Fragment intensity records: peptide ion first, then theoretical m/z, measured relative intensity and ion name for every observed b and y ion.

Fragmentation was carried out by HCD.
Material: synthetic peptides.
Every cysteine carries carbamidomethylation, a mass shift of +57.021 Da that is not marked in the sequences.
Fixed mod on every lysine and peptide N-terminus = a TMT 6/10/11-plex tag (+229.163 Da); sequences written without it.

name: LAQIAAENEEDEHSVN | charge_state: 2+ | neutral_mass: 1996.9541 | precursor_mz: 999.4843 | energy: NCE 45
|m/z|I(rel)|ion|
|---|---|---|
|133.061|4|y1|
|343.254|47|b1|
|414.291|49|b2|
|456.220|3|y4|
|542.350|100|b3|
|655.434|44|b4|
|726.471|37|b5|
|797.508|16|b6|
|926.551|8|b7|
|1040.594|3|b8|
|1169.636|1|b9|
|1413.706|1|b11|
END

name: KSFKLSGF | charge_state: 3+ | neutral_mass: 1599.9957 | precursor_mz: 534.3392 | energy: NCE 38
|m/z|I(rel)|ion|
|---|---|---|
|166.086|61|y1|
|223.108|39|y2|
|294.218|100|b1 2+|
|310.140|10|y3|
|337.734|43|b2 2+|
|411.268|55|b3 2+|
|587.428|31|b1|
|589.897|82|b4 2+|
|646.439|20|b5 2+|
|674.460|12|b2|
|689.955|20|b6 2+|
|718.466|14|b7 2+|
|780.482|41|y5|
|821.529|12|b3|
|927.550|24|y6|
|1014.582|90|y7|
END

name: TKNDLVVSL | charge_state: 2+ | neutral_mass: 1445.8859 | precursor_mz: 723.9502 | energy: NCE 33
|m/z|I(rel)|ion|
|---|---|---|
|132.102|1|y1|
|219.134|7|y2|
|318.202|2|y3|
|331.218|1|b1|
|459.276|58|b4 2+|
|515.818|42|b5 2+|
|565.353|100|b6 2+|
|614.887|76|b7 2+|
|658.403|24|b8 2+|
|917.546|2|b4|
|1030.630|3|b5|
|1129.698|5|b6|
|1228.767|2|b7|
END

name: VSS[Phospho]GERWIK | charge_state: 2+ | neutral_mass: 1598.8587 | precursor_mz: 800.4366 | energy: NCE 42
|m/z|I(rel)|ion|
|---|---|---|
|329.239|66|b1|
|376.276|100|y1|
|416.271|39|b2|
|463.221|3|b6 2+|
|489.360|31|y2|
|509.306|19|y6 2+|
|675.439|42|y3|
|831.540|14|y4|
|1017.604|11|y6|
END

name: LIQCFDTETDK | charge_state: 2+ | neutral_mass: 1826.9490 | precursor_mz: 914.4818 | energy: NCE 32
|m/z|I(rel)|ion|
|---|---|---|
|343.254|88|b1|
|376.276|100|y1|
|456.338|46|b2|
|491.303|11|y2|
|584.397|29|b3|
|592.350|24|y3|
|721.393|11|y4|
|744.428|20|b4|
|822.441|54|y5|
|891.496|10|b5|
|937.468|18|y6|
|1006.523|53|b6|
|1084.536|18|y7|
|1107.571|6|b7|
|1236.613|16|b8|
|1244.567|24|y8|
|1372.625|24|y9|
|1452.688|40|b10|
|1485.709|30|y10|
END

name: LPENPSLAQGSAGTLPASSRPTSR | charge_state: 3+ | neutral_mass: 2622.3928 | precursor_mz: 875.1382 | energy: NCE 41
|m/z|I(rel)|ion|
|---|---|---|
|175.119|28|y1|
|262.151|6|y2|
|308.680|2|y5 2+|
|343.254|100|b1|
|352.196|2|y6 2+|
|363.199|2|y3|
|395.712|2|y7 2+|
|440.307|4|b2|
|460.251|44|y4|
|479.757|19|y9 2+|
|536.299|5|y10 2+|
|569.350|40|b3|
|586.823|2|y11 2+|
|615.333|4|y12 2+|
|616.353|2|y5|
|650.852|4|y13 2+|
|683.393|95|b4|
|694.368|4|y14 2+|
|703.385|2|y6|
|722.879|8|y15 2+|
|780.445|5|b5|
|786.908|6|y16 2+|
|790.417|2|y7|
|822.427|9|y17 2+|
|861.454|2|y8|
|867.477|28|b6|
|878.969|4|y18 2+|
|922.485|4|y19 2+|
|958.506|14|y9|
|971.011|16|y20 2+|
|980.561|14|b7|
|1028.032|9|y21 2+|
|1051.599|13|b8|
|1071.591|2|y10|
|1092.554|3|y22 2+|
|1141.080|22|y23 2+|
|1179.657|3|b9|
|1229.660|3|y12|
|1236.679|1|b10|
|1300.697|2|y13|
|1323.711|1|b11|
|1444.750|3|y15|
|1572.809|1|y16|
|1643.846|1|y17|
END

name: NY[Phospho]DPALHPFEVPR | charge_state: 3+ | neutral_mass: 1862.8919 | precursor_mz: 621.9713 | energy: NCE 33
|m/z|I(rel)|ion|
|---|---|---|
|175.119|5|y1|
|272.172|5|y2|
|344.213|1|b1|
|371.240|8|y3|
|372.706|15|y6 2+|
|441.235|19|y7 2+|
|497.777|3|y8 2+|
|500.283|5|y4|
|533.296|1|y9 2+|
|560.755|17|b7 2+|
|581.822|34|y10 2+|
|587.243|2|b2|
|647.351|10|y5|
|682.816|1|b9 2+|
|702.270|70|b3|
|744.404|100|y6|
|747.337|3|b10 2+|
|796.871|1|b11 2+|
|799.323|2|b4|
|870.360|23|b5|
|881.463|9|y7|
|983.444|36|b6|
|994.547|2|y8|
|1120.503|3|b7|
END

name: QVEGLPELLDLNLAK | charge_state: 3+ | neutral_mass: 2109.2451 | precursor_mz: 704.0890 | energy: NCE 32
|m/z|I(rel)|ion|
|---|---|---|
|376.276|37|y1|
|447.313|84|y2|
|457.297|3|b2|
|560.397|28|y3|
|586.340|5|b3|
|643.361|11|b4|
|674.440|40|y4|
|756.445|100|b5|
|787.524|9|y5|
|902.551|17|y6|
|982.541|45|b7|
|1015.635|5|y7|
|1095.625|20|b8|
|1208.709|7|b9|
|1323.736|11|b10|
END

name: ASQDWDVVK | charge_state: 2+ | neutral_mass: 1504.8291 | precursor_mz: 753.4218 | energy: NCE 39
|m/z|I(rel)|ion|
|---|---|---|
|301.207|52|b1|
|376.276|100|y1|
|388.239|32|b2|
|475.344|47|y2|
|516.298|18|b3|
|574.413|58|y3|
|631.325|96|b4|
|689.440|20|y4|
|817.404|8|b5|
|875.519|25|y5|
|932.431|74|b6|
|990.546|6|y6|
|1031.500|18|b7|
|1118.604|1|y7|
|1130.568|10|b8|
|1205.636|5|y8|
END

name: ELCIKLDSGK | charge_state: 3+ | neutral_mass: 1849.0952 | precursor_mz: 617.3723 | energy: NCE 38
|m/z|I(rel)|ion|
|---|---|---|
|359.213|43|b1|
|376.276|46|y1|
|433.297|14|y2|
|472.297|19|b2|
|520.329|100|y3|
|551.838|33|b5 2+|
|553.353|19|y6 2+|
|608.380|16|b6 2+|
|609.895|12|y7 2+|
|632.328|25|b3|
|635.356|31|y4|
|665.894|96|b7 2+|
|689.910|18|y8 2+|
|745.412|10|b4|
|746.452|29|y9 2+|
|748.440|24|y5|
END

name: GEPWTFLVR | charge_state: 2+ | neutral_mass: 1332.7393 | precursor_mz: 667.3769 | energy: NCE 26
|m/z|I(rel)|ion|
|---|---|---|
|175.119|71|y1|
|274.187|4|y2|
|287.192|8|b1|
|387.271|4|y3|
|416.234|100|b2|
|513.287|2|b3|
|534.340|4|y4|
|635.388|5|y5|
|699.366|9|b4|
|800.414|19|b5|
|821.467|2|y6|
|918.520|87|y7|
|947.482|31|b6|
|1060.567|35|b7|
|1159.635|38|b8|
END

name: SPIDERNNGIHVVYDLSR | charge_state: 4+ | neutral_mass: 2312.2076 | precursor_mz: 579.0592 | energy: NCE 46
|m/z|I(rel)|ion|
|---|---|---|
|175.119|45|y1|
|262.151|8|y2|
|317.202|50|b1|
|375.235|64|y3|
|464.258|12|b6 2+|
|488.258|2|b11 3+|
|490.262|15|y4|
|521.280|9|b7 2+|
|527.339|11|b3|
|578.301|19|b8 2+|
|606.812|100|b9 2+|
|642.366|70|b4|
|653.325|31|y5|
|663.354|36|b10 2+|
|731.884|9|b11 2+|
|752.394|43|y6|
|771.409|8|b5|
|851.462|20|y7|
|988.521|3|y8|
|1212.617|3|b9|
END